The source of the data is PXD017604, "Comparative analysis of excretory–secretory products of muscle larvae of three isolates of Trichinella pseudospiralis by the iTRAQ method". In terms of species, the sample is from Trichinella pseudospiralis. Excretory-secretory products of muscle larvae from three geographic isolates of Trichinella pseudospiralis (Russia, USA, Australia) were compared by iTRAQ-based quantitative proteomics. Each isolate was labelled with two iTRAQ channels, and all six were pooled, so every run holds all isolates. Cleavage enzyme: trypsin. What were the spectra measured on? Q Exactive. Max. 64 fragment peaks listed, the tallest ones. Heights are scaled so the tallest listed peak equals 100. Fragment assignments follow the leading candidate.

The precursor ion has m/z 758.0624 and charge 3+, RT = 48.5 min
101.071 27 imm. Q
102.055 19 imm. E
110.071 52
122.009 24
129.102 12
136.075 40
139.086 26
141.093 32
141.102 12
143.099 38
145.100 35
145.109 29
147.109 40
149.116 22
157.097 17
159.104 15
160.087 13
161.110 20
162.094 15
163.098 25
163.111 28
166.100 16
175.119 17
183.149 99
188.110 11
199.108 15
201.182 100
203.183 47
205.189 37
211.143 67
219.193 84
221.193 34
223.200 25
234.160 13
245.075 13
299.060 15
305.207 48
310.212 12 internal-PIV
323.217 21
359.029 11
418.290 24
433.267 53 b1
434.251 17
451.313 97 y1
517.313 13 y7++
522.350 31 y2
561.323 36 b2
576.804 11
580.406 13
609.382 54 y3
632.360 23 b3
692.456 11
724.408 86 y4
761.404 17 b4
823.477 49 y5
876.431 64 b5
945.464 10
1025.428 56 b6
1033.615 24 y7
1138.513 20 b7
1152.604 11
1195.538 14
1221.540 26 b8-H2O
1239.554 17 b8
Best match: (+304.21)-QQAEN(+0.98)C(+45.99)LTPIVN(+0.98)SAK(+304.21)
Confidence in the match: 0.99
Chemical formula: C82[13C]14H162N24[15N]2O32S2
Error: -2.0 ppm
Explained intensity: 36%
Measured neutral mass: 2271.165 Da